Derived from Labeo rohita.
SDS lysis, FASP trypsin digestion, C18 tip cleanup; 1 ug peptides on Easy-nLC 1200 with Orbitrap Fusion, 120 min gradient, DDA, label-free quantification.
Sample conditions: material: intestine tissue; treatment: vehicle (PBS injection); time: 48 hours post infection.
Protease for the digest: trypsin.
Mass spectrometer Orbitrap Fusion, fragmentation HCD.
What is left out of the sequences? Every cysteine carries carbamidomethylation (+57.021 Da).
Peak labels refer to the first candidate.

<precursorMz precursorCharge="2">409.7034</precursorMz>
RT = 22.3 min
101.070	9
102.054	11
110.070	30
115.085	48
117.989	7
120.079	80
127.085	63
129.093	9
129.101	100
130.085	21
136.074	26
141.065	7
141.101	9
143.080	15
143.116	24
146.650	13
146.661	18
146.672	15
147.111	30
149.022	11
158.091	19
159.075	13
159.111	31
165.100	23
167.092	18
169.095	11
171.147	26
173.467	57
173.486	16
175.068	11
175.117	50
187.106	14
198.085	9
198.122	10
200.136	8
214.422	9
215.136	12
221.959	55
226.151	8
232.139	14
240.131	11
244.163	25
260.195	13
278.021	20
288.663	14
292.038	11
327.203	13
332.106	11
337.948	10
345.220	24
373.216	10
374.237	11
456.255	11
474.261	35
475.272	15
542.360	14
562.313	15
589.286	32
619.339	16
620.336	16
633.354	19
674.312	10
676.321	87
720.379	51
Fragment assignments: 175.12 [y1 +R], 232.14 [y2 +G], 345.22 [y3 +L], 474.26 [y4 +E], 589.29 [y5 +D], 676.32 [y6 +S], 143.08 [b2 +AA], 158.09 [y1-NH3], 456.26 [y4-H2O], 115.09 [a2], 332.11 [internal SDE], 102.05 [E immonium]
Possible sequences: {"AASDELGR": 0.99}
Elemental formula: C32H55N11O14; Calculated monoisotopic mass: 817.3930 Da; Matched intensity: 25%; Bond coverage: 6 of 7; Measured neutral mass: 817.392 Da